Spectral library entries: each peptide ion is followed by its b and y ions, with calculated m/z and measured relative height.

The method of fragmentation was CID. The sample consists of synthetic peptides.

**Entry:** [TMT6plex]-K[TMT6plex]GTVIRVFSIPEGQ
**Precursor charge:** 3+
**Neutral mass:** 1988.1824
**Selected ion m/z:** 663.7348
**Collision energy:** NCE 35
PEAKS
  204.098/20 <y2>
  294.218/10 <b1^2+>
  422.786/10 <b4^2+>
  430.193/220 <y4>
  543.277/30 <y5>
  557.379/30 <b6^2+>
  587.428/10 <b1>
  606.913/20 <b7^2+>
  630.309/10 <y6>
  644.450/10 <b2>
  680.447/40 <b8^2+>
  701.888/10 <y13^2+>
  723.964/420 <b9^2+>
  745.497/10 <b3>
  780.505/999 <b10^2+>
  829.032/20 <b11^2+>
  844.566/20 <b4>
  893.553/480 <b12^2+>
  922.064/330 <b13^2+>
$$$$

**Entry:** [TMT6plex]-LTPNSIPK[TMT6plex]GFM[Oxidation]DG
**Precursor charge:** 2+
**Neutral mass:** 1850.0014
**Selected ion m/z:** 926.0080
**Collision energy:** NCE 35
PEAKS
  343.254/203 <b1>
  444.302/351 <b2>
  485.170/13 <y4>
  498.755/13 <y7^2+>
  541.355/13 <b3>
  542.192/27 <y5>
  555.297/27 <y8^2+>
  655.398/216 <b4>
  655.834/95 <y10^2+>
  683.927/95 <b9^2+>
  704.361/54 <y11^2+>
  742.430/203 <b5>
  754.884/81 <y12^2+>
  757.461/230 <b10^2+>
  830.978/122 <b11^2+>
  855.514/688 <b6>
  888.492/999 <b12^2+>
  899.449/40 <y6>
  996.502/661 <y7>
  1109.586/40 <y8>
  1196.618/54 <y9>
  1309.824/13 <b8>
  1310.661/27 <y10>
  1407.714/324 <y11>
  1508.762/108 <y12>
$$$$

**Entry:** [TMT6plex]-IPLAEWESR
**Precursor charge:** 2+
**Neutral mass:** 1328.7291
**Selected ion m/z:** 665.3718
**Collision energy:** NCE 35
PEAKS
  262.151/110 <y2>
  343.254/280 <b1>
  553.391/20 <b3>
  577.273/140 <y4>
  624.428/30 <b4>
  753.471/150 <b5>
  777.353/30 <y6>
  890.437/10 <y7>
  939.550/30 <b6>
  987.489/999 <y8>
  1068.593/190 <b7>
  1155.625/20 <b8>
$$$$

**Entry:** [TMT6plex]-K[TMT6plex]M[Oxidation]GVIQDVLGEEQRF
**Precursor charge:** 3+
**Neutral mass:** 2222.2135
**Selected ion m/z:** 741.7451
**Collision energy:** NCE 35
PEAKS
  445.780/125 <b4^2+>
  450.246/500 <y3>
  502.322/125 <b5^2+>
  566.352/250 <b6^2+>
  579.289/250 <y4>
  623.865/999 <b7^2+>
  673.399/500 <b8^2+>
  729.941/125 <b9^2+>
  758.452/125 <b10^2+>
  765.353/750 <y6>
  791.485/375 <b3>
  822.973/375 <b11^2+>
  878.437/750 <y7>
  887.495/625 <b12^2+>
  977.505/750 <y8>
  1003.637/250 <b5>
  1092.532/250 <y9>
  1220.591/250 <y10>
  1333.675/125 <y11>
$$$$

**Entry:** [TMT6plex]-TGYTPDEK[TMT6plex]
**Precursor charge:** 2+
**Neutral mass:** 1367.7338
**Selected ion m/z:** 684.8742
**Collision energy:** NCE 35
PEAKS
  331.218/70 <b1>
  359.203/20 <y4^2+>
  376.276/260 <y1>
  388.239/70 <b2>
  505.318/999 <y2>
  519.769/10 <y7^2+>
  551.303/240 <b3>
  620.345/60 <y3>
  652.350/749 <b4>
  717.398/529 <y4>
  818.446/190 <y5>
  864.430/819 <b6>
  981.509/50 <y6>
  993.473/140 <b7>
  1038.531/180 <y7>
$$$$

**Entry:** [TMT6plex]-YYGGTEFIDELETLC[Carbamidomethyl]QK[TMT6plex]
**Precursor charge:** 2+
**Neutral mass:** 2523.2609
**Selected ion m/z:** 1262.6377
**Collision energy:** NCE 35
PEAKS
  376.276/50 <y1>
  393.234/80 <b1>
  504.334/80 <y2>
  556.297/220 <b2>
  613.318/110 <b3>
  664.365/350 <y3>
  670.340/130 <b4>
  682.850/40 <y9^2+>
  771.387/150 <b5>
  777.449/270 <y4>
  812.926/10 <y11^2+>
  877.448/60 <y12^2+>
  878.497/440 <y5>
  900.430/450 <b6>
  927.971/10 <y13^2+>
  1007.539/370 <y6>
  1047.499/529 <b7>
  1120.623/430 <y7>
  1160.583/440 <b8>
  1249.666/649 <y8>
  1275.609/999 <b9>
  1364.693/679 <y9>
  1404.652/270 <b10>
  1477.777/290 <y10>
  1517.736/240 <b11>
  1624.845/420 <y11>
  1646.779/500 <b12>
  1747.826/170 <b13>
  1753.888/160 <y12>
  1854.936/60 <y13>
  1860.911/140 <b14>
  1911.957/120 <y14>
  1968.979/190 <y15>
$$$$

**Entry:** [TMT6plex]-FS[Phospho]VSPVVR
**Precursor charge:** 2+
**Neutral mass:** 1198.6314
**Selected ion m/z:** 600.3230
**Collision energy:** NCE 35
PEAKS
  175.119/100 <y1>
  274.187/60 <y2>
  373.256/20 <y3>
  377.239/240 <b1>
  412.207/50 <y7^2+>
  470.309/899 <y4>
  544.237/270 <b2>
  557.341/569 <y5>
  643.305/40 <b3>
  656.409/999 <y6>
  730.337/120 <b4>
  823.407/90 <y7>
  827.390/10 <b5>
  926.459/130 <b6>
  1025.527/200 <b7>
$$$$

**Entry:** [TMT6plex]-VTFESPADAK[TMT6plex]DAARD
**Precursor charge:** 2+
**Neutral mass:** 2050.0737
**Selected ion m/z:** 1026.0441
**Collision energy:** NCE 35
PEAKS
  329.239/70 <b1>
  430.286/80 <b2>
  432.220/240 <y4>
  488.275/20 <y7^2+>
  547.247/30 <y5>
  577.355/90 <b3>
  629.833/10 <y10^2+>
  673.349/50 <y11^2+>
  706.397/350 <b4>
  752.924/10 <b10^2+>
  793.429/210 <b5>
  810.438/90 <b11^2+>
  811.405/20 <y13^2+>
  845.956/20 <b12^2+>
  861.928/90 <y14^2+>
  881.475/50 <b13^2+>
  890.482/40 <b6>
  904.505/30 <y6>
  959.525/500 <b14^2+>
  961.519/60 <b7>
  975.542/999 <y7>
  1076.546/849 <b8>
  1090.569/40 <y8>
  1147.583/20 <b9>
  1161.606/20 <y9>
  1258.659/200 <y10>
  1345.691/220 <y11>
  1474.734/50 <y12>
  1504.841/20 <b10>
  1619.868/270 <b11>
  1621.802/70 <y13>
  1722.850/110 <y14>
  1761.942/10 <b13>
$$$$

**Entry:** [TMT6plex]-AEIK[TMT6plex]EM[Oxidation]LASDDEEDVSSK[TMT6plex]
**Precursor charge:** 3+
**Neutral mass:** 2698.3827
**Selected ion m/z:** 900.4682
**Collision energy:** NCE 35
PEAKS
  376.276/125 <y1>
  430.250/125 <b2>
  463.308/125 <y2>
  515.321/375 <b5^2+>
  550.340/500 <y3>
  645.381/250 <b7^2+>
  649.408/999 <y4>
  680.899/250 <b8^2+>
  724.415/125 <b9^2+>
  764.435/375 <y5>
  781.929/500 <b10^2+>
  839.442/749 <b11^2+>
  968.485/250 <b13^2+>
  1022.520/500 <y7>
  1025.998/999 <b14^2+>
  1075.532/500 <b15^2+>
  1137.547/500 <y8>
  1339.606/250 <y10>
  1410.643/125 <y11>
$$$$